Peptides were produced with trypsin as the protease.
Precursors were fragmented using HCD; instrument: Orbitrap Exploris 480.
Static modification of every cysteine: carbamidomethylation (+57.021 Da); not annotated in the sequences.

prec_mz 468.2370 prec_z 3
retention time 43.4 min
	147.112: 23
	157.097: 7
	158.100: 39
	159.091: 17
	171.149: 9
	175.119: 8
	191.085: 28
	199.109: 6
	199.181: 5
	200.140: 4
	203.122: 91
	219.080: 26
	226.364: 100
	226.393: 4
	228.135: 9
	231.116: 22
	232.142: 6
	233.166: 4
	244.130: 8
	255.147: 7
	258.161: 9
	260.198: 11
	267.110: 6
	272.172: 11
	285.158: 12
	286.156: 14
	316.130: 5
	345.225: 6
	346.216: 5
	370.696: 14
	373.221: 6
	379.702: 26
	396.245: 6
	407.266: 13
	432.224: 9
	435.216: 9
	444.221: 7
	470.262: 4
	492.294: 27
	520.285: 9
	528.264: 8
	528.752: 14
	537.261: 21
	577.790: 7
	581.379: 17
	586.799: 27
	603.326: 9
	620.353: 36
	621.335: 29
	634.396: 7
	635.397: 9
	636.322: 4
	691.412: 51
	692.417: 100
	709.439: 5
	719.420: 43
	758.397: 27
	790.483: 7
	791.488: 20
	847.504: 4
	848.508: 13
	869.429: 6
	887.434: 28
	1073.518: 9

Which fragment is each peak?
y(1) 175.119; y(2) 272.172; y(3) 373.221; y(4) 520.285; y(5) 621.335; y(6) 758.397; y(6)^2 379.702; y(7) 887.434; y(7)^2 444.221; y(8) 1073.518; y(8)^2 537.261; y(9)^2 586.799; y(10)^2 636.322; b(2) 231.116; y(2)-17 255.147; y(5)-18 603.326; y(6)-18^2 370.696; y(7)-18 869.429; y(7)-18^2 435.216; y(8)-18^2 528.264; y(8)-17^2 528.752; y(9)-18^2 577.790; a(2) 203.122; immonium W 159.091

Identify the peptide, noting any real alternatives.
MVVWEHTFTPR
Estimated confidence: 0.99

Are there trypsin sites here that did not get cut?
Zero.